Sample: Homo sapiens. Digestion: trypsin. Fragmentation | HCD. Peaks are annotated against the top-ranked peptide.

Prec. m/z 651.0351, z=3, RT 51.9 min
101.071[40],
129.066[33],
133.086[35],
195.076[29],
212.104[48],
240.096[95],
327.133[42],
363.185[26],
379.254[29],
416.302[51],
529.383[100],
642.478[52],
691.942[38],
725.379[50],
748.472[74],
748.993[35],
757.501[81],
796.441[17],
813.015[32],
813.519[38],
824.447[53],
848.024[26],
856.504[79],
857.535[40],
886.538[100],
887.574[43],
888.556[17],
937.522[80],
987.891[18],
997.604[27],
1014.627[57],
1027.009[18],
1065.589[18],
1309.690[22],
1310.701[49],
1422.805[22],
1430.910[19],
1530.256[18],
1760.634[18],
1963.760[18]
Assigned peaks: 416.30 y3 +LRK; 529.38 y4 +L; 642.48 y5 +I; 757.50 y6 +D; 379.25 y6^2; 886.54 y7 +E; 691.94 y11^2; 748.47 y12^2 +L; 856.50 y14^2 +SE; 240.10 b2 +(pyro)-QQ; 327.13 b3 +S; 363.19 b6^2 +ELR; 824.45 b7 +V; 937.52 b8 +L; 1065.59 b9 +Q; 212.10 a2; 796.44 a7; 101.07 imm. Q
Call: (pyro)-QQSELRVLQEDILLRK
Confidence in the match: 99%
Chemical formula: C85H147N25O27
Calculated monoisotopic mass: 1950.0898 Da
Precursor mass error: -3.3 ppm
Share of listed intensity explained: 61%
Backbone bonds with an ion: 12 of 15